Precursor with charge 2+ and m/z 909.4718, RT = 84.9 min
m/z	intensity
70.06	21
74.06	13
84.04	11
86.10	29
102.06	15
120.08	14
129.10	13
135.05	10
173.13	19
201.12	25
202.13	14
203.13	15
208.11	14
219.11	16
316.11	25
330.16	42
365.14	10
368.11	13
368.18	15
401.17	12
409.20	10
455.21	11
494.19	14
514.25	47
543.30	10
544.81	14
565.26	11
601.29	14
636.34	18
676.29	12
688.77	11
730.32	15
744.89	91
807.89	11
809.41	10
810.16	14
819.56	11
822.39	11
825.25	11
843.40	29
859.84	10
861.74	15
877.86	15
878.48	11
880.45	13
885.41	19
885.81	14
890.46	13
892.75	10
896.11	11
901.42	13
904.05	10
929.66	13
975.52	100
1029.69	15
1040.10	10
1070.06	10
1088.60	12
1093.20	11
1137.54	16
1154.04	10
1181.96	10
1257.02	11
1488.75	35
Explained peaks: Imm-P at 70.06, Imm-L/I at 86.10, a2 at 173.13, b2 at 201.12, int FA at 219.11, b3 at 330.16, b4-H2O at 409.20, b5 at 514.25, y10++ at 544.81, b6 at 601.29, y6 at 636.34, b7 at 730.32, y14++ at 744.89, y15++ at 809.41, b8 at 843.40, y8 at 878.48, y9 at 975.52, y10 at 1088.60, y14 at 1488.75
Peptide call: SIEPSSEIPELGSFAVR
ID confidence: high, 99%
Modifications: none
Monoisotopic mass: 1816.9207 Da
Precursor error: +4.6 ppm
Cleavages seen: 8 of 16
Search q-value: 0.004
Protein: Elongation factor 1-alpha (tef1A, I3R1H3)
Residues: 388-404
Neutral mass: 1816.929 Da
Specificity: one end was not made by the enzyme

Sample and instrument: Species of origin: Haloferax mediterranei ATCC 33500. Experimental condition: strain: R-4 (ATCC 33500); material: membrane fraction (detergent micelles); genotype: wild type; treatment: anaerobic with 50 mM nitrate (denitrifying); time: 6 days anaerobic incubation; medium: 20% salt water with 0.5% yeast extract; extract: Triton X-100 solubilised membrane proteins; method: reversed-phase peptide LC, positive ESI QTOF, Auto MS/MS. Proteolysis was carried out with trypsin. Fragmentation method: CID.